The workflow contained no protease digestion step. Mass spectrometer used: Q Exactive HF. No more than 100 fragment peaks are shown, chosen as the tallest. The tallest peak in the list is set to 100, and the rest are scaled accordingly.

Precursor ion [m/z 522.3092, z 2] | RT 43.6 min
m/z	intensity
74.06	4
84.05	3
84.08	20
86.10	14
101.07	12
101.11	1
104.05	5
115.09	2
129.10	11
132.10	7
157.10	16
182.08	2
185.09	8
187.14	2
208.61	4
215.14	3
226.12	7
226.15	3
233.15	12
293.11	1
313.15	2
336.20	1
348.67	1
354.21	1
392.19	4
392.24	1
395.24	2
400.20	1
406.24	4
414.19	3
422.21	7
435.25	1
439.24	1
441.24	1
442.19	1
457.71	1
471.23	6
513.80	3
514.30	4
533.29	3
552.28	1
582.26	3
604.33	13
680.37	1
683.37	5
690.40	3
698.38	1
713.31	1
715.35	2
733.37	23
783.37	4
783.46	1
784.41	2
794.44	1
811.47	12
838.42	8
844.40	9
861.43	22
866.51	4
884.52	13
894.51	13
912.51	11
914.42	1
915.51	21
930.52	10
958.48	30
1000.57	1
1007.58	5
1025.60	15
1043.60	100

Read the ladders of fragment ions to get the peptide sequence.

Precursor at m/z 522.3092 and 2+, hence neutral mass 1042.604 Da.

y series (read from the C-terminus; start 19.018, water plus a proton):
y1 132.10: +113.08 = L/I
y2 233.15: +101.05 = T
y? 690.40: +457.25 = a gap, not read here
y? 915.51: +225.11 = a gap that could be P + Q
What is left from the last y ion to MH+: 128.10 = K

With a proton (1.007) as the starting point, the b ladder from the N-terminus reads:
b2 226.15: +225.14 = a gap that could be K + P
b3 354.21: +128.06 = Q
b4 441.24: +87.03 = S
b6 698.38: +257.14 = a gap that could be E + K, or R + T
b7 811.47: +113.09 = L/I
b8 912.51: +101.04 = T
Spacing between the final b ion and MH+ minus water: 113.09 = L/I

The complement of y 915.51 lies 97.04 from b 226.15: P

That gives KPQS<257.14>LTL; these steps do not settle the rest. Read L as L or I.

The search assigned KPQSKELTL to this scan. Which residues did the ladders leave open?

The gap of 257.14 is KE, calculated 257.138.
Its calculated mass is 1042.602 Da, and the precursor gives 1042.604.

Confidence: 0.99
Ion assignments: 74.06 T immonium | 84.05 E-H2O immonium | 84.08 K-NH3 immonium | 86.10 L/I immonium | 101.07 Q immonium | 101.11 a1 | 132.10 y1 | 215.14 y2-H2O | 226.15 b2 | 233.15 y2 | 336.20 b3-H2O | 354.21 b3 | 406.24 b7++ | 441.24 b4 | 513.80 parent-NH3++ | 680.37 b6-H2O | 683.37 int. PQSKEL | 690.40 y6 | 698.38 b6 | 794.44 b7-NH3 | 811.47 b7 | 884.52 a8 | 894.51 b8-H2O | 912.51 b8 | 915.51 y8
Probably co-isolated: SPQEARNML, 2+, precursor 523.26. Ions: 185.09 b2 | 313.15 b3 | 442.19 b4 | 533.29 y4 | 604.33 y5 | 733.37 y6 | 861.43 y7 | 914.42 b8 | 958.48 y8